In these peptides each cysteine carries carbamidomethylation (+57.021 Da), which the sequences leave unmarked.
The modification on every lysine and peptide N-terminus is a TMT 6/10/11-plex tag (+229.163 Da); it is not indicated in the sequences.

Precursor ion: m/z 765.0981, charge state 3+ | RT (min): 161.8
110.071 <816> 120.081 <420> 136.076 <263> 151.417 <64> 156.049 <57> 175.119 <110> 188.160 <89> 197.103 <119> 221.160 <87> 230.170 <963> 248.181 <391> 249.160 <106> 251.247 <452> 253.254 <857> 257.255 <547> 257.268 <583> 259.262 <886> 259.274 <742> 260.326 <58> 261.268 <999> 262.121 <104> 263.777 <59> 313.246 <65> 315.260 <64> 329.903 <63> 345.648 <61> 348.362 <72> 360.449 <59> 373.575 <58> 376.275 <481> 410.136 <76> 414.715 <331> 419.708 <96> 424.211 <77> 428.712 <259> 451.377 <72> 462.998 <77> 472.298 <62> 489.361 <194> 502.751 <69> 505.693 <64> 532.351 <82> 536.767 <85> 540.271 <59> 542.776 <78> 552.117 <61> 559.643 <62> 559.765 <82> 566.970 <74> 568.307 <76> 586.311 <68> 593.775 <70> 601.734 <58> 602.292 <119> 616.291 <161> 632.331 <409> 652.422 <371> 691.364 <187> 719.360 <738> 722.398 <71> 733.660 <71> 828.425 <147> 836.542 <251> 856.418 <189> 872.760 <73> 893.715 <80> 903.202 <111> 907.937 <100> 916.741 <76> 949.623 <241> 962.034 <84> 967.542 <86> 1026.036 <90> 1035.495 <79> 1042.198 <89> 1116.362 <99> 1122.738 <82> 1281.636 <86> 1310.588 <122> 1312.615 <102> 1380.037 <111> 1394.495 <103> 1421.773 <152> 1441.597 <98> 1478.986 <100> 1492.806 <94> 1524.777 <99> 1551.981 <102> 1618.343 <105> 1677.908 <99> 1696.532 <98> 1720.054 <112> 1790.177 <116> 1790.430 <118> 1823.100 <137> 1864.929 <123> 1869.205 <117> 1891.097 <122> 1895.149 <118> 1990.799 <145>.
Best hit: LECSHFNNIIALYLK
P(correct): 99%
Alternatives: -
PTMs: only the fixed ones
Elemental formula: C100[13C]8H171N23[15N]2O27S
Calculated mass: 2292.2706 Da
Explained intensity: 34%
Observed mass: 2292.272 Da
Residues the ladder does not order: L1-E2, F6-N8, A11-L12
What each peak is:
- 110.071: H immonium
- 120.081: F immonium
- 136.076: Y immonium
- 230.170: intact tag
- 315.260: a1
- 376.275: y1
- 419.708: b5-H2O(2+)
- 428.712: b5(2+)
- 472.298: b2
- 489.361: y2
- 616.291: b8(2+)
- 632.331: b3
- 652.422: y3
- 691.364: a4
- 719.360: b4
- 828.425: a5
- 836.542: y5
- 856.418: b5
- 949.623: y6

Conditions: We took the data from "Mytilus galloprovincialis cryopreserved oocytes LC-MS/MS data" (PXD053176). Taxonomy: Mytilus galloprovincialis. The sample: material: oocytes; multiplexed conditions: seawater control, DMSO 1.5 M, ethylene glycol 1.5 M, each cryoprotectant with flash freezing or monitored slow freezing; fraction: 8. Proteins were cut into peptides with trypsin. Instrument of acquisition: LTQ Orbitrap Elite.